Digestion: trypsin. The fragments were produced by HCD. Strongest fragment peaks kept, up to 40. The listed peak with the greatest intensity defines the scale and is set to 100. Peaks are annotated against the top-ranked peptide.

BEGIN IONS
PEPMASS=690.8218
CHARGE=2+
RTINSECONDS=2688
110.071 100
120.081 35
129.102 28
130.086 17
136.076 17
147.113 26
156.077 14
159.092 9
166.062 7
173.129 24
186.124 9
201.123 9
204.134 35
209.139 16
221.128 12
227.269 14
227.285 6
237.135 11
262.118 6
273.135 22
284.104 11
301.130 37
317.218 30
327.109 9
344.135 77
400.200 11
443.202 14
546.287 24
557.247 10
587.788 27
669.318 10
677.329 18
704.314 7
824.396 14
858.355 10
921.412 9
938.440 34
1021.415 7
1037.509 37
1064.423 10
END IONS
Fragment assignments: 147.113 [y1], 204.134 [y2], 317.218 [y3], 546.287 [y6], 677.329 [y7], 824.396 [y8], 938.440 [y9], 1037.509 [y10], 587.788 [y11(2+)], 344.135 [b2], 443.202 [b3], 557.247 [b4], 704.314 [b5], 1064.423 [b9], 129.102 [y1-H2O], 130.086 [y1-NH3], 186.124 [y2-H2O], 921.412 [y9-NH3], 209.139 [int HV-CO], 237.135 [int HV], 262.118 [int NF], 110.071 [imm H], 120.081 [imm F], 136.076 [imm Y]
Proposed sequence: (carb)-YHVNFMGGDLGK (0.85); or another sequence or form (0.15)
PTMs: carbamylation on the N-terminus | Precursor error: -0.1 ppm | Share of listed intensity explained: 74% | Bonds covered: 9 of 11 | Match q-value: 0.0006 | Observed mass: 1379.629 Da | Residues the ladder does not order: G7-D9